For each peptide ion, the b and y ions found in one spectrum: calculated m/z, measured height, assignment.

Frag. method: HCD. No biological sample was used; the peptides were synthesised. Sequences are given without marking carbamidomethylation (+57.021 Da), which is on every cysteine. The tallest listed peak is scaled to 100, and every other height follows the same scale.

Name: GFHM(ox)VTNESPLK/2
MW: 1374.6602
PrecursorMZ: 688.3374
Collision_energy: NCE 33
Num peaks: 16
147.113 53 y1
260.197 21 y2
342.156 96 b3
357.250 100 y3
444.282 51 y4
489.191 43 b4
586.292 91 y10(2+)
588.260 16 b5
687.367 12 y6
689.308 9 b6
788.415 63 y7
887.483 86 y8
932.393 16 b8
1019.425 14 b9
1034.519 44 y9
1171.578 8 y10

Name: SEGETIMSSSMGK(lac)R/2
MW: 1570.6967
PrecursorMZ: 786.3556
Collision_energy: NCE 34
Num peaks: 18
175.119 11 y1
217.082 17 b2
274.103 14 b3
375.235 1 y2
403.146 6 b4
432.257 8 y3
504.194 5 b5
563.297 5 y4
617.278 2 b6
650.329 9 y5
737.361 21 y6
748.318 1 b7
824.393 56 y7
955.434 100 y8
1068.518 33 y9
1169.565 32 y10
1298.608 2 y11
1355.629 12 y12

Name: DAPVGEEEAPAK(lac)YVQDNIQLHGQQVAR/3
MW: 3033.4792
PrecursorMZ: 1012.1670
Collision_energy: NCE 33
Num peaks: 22
175.119 29 y1
187.071 33 b2
246.156 10 y2
284.124 45 b3
383.193 43 b4
658.363 56 y6
795.422 67 y7
803.426 8 y14(2+)
884.958 22 y15(2+)
908.506 45 y8
985.016 24 y16(2+)
1036.565 48 y9
1069.061 100 y18(2+)
1104.580 23 y19(2+)
1149.649 17 y10
1233.622 11 y21(2+)
1263.692 34 y11
1326.654 28 y23(2+)
1378.719 21 y12
1506.777 28 y13
1605.846 11 y14
1768.909 15 y15

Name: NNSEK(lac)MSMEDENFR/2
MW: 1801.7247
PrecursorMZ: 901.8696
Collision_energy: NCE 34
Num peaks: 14
175.119 29 y1
229.093 37 b2
316.125 13 b3
436.230 14 y3
445.168 7 b4
565.273 25 y4
680.300 19 y5
809.342 27 y6
940.383 26 y7
1027.415 100 y8
1158.455 84 y9
1358.572 42 y10
1487.614 19 y11
1574.646 18 y12

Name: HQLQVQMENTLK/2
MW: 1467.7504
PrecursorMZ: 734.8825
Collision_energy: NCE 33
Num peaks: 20
147.113 19 y1
260.197 12 y2
266.125 47 b2
361.245 6 y3
379.209 13 b3
475.287 10 y4
507.267 13 b4
604.330 8 y5
605.288 3 b10(2+)
606.336 10 b5
735.371 100 y6
863.429 20 y7
865.435 9 b7
962.498 15 y8
994.477 10 b8
1090.556 16 y9
1108.520 5 b9
1203.640 36 y10
1209.568 6 b10
1331.699 11 y11

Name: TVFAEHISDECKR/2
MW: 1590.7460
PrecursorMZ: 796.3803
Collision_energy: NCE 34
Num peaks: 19
175.119 59 y1
201.123 59 b2
348.192 22 b3
419.229 9 b4
463.245 14 y3
522.748 25 y8(2+)
587.269 12 y9(2+)
592.287 38 y4
622.788 25 y10(2+)
685.330 24 b6
696.322 48 y11(2+)
707.314 11 y5
794.346 100 y6
798.414 7 b7
907.430 67 y7
1044.489 76 y8
1173.532 38 y9
1244.569 31 y10
1391.637 26 y11

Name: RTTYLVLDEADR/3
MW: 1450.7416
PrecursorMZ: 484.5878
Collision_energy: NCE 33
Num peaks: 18
175.119 49 y1
181.095 2 y3(2+)
258.156 2 b2
290.146 5 y2
359.204 13 b3
359.672 1 y6(2+)
361.183 21 y3
490.226 49 y4
522.267 56 b4
546.290 14 b9(2+)
605.253 79 y5
635.351 100 b5
718.337 63 y6
734.420 55 b6
817.405 14 y7
847.504 2 b7
930.489 2 y8
962.531 2 b8

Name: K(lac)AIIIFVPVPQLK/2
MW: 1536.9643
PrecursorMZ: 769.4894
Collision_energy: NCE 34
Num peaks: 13
147.113 9 y1
260.197 4 y2
272.160 46 b2
341.218 3 y6(2+)
385.245 84 b3
485.308 100 y4
498.329 15 b4
681.429 53 y6
780.498 10 y7
927.566 17 y8
1040.650 21 y9
1153.734 13 y10
1266.818 8 y11

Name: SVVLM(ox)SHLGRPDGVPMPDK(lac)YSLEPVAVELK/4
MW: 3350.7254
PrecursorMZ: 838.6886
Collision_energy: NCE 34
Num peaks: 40
147.113 9 y1
187.108 16 b2
260.197 12 y2
286.176 18 b3
378.237 14 y7(2+)
389.239 15 y3
399.260 7 b4
488.308 14 y4
546.296 1 b5
559.345 24 y5
597.327 3 b11(2+)
654.840 3 b12(2+)
658.413 7 y6
683.351 3 b13(2+)
732.885 19 b14(2+)
755.466 100 y7
756.710 1 b20(3+)
770.387 3 b7
781.411 6 b15(2+)
781.919 6 y13(2+)
830.446 2 y14(2+)
846.932 47 b16(2+)
883.471 4 b8
884.509 32 y8
952.971 34 b18(2+)
988.505 1 b27(3+)
997.593 24 y9
1022.537 3 y18(2+)
1053.030 26 b19(2+)
1084.625 41 y10
1096.593 3 b10
1134.561 6 b20(2+)
1178.077 5 b21(2+)
1234.619 2 b22(2+)
1247.688 18 y11
1299.141 3 b23(2+)
1308.673 4 b12
1365.694 8 b13
1464.763 19 b14
1692.856 5 b16